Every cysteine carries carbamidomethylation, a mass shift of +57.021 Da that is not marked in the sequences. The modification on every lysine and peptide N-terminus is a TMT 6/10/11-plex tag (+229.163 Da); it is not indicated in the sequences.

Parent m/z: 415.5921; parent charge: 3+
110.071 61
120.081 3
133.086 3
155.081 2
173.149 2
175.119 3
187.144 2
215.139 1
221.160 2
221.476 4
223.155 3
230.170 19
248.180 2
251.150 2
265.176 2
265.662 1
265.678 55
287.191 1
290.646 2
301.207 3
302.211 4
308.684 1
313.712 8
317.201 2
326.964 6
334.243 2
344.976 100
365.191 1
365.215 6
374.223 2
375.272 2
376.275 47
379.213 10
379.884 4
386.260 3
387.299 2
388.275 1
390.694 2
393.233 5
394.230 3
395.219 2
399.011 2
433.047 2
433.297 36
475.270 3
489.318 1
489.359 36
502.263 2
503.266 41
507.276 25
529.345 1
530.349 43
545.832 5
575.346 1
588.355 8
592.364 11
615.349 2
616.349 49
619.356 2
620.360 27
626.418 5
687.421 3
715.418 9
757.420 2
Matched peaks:
155.081 → int. PG
230.170 → whole tag
265.678 → y3(2+)
317.201 → b1
374.223 → b2
376.275 → y1
433.297 → y2
475.270 → a3
503.266 → b3
530.349 → y3
588.355 → a4
616.349 → b4
687.421 → a5
715.418 → b5
Call: SGELVPGK (very high)
PTMs: only the fixed ones | Backbone bonds with an ion: 7 of 7 | Observed mass: 1243.754 Da | Residues the ladder does not order: none

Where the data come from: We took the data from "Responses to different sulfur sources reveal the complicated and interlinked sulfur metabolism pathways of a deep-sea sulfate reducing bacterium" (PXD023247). The sample was taken from Oceanidesulfovibrio marinus. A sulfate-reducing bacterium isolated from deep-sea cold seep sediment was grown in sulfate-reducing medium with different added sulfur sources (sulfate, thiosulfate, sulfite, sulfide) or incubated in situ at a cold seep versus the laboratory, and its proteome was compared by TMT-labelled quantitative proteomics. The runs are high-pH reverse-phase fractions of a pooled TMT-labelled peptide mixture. Recorded for this sample: run type: fraction series; strain: CS1; material: cells. enzyme=trypsin. Note that the data were acquired on Q Exactive Plus with HCD fragmentation.